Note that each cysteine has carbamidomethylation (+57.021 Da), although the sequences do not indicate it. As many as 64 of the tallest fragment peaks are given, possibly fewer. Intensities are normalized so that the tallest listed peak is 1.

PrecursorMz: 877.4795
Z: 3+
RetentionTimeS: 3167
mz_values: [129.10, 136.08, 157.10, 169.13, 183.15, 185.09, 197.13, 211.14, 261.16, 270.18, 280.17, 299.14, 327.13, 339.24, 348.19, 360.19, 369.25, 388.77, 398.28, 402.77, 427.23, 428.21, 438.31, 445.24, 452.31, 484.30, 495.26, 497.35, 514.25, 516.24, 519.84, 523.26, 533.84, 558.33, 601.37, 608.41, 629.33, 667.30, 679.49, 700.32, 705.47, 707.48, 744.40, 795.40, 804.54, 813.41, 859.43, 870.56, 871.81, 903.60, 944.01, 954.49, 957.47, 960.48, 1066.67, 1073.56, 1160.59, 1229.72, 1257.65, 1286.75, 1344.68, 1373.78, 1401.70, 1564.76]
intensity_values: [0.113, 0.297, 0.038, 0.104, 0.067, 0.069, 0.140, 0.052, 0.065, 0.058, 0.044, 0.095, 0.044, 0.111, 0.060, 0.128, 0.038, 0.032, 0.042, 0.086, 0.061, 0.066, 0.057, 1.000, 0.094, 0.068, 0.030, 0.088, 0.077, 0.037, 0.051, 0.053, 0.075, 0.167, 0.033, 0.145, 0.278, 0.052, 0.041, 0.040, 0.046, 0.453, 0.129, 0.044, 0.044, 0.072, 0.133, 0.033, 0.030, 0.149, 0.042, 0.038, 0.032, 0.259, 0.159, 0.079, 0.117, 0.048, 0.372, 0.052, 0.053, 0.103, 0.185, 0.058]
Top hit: PLKLGVVPVYYGSPSITDWLPSNK
P(correct): 99%
Explained intensity: 88%
Bonds covered: 19 of 23
Stretches of unproven order: P1-L2, L4-V6, N23-K24
Identified fragments:
- y1-H2O, 129.10
- Imm-Y, 136.08
- internal GV, 157.10
- internal VP-CO, 169.13
- a2, 183.15
- internal SP, 185.09
- internal VP, 197.13
- b2, 211.14
- y2, 261.16
- internal LGV, 270.18
- internal PSN, 299.14
- internal YY, 327.13
- b3, 339.24
- y3, 348.19
- internal PVY, 360.19
- internal LGVV, 369.25
- internal KLGV, 398.28
- b8++, 402.77
- y4-H2O, 427.23
- y4-NH3, 428.21
- y4, 445.24
- internal PSITD, 514.25
- internal PVYY, 523.26
- b10++, 533.84
- y5, 558.33
- b6, 608.41
- y11++, 629.33
- internal PVYYGS, 667.30
- a7, 679.49
- b7, 707.48
- y6, 744.40
- b8, 804.54
- y7, 859.43
- precursor-NH3+++, 871.81
- b9, 903.60
- b18++, 944.01
- y8, 960.48
- b10, 1066.67
- y9, 1073.56
- y10, 1160.59
- b11, 1229.72
- y11, 1257.65
- b12, 1286.75
- y12, 1344.68
- b13, 1373.78
- y13, 1401.70
- y14, 1564.76

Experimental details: Recorded for this sample: run type: standard. Fragmented by HCD. Material: synthetic peptides.